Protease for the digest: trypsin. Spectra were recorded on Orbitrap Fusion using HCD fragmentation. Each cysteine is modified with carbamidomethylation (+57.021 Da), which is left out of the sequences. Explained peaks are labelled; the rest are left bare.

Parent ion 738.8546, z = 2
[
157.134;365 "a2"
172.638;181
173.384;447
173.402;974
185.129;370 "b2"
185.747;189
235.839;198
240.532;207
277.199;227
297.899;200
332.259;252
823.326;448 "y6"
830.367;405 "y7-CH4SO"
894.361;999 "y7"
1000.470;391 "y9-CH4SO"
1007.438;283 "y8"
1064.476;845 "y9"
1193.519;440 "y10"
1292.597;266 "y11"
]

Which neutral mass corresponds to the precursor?
A neutral mass of 1475.695 Da follows from (m/z − 1.00728) × 2.

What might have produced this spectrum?
* AIVEGIAQEM(ox)ERD - almost certain

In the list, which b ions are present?
b2.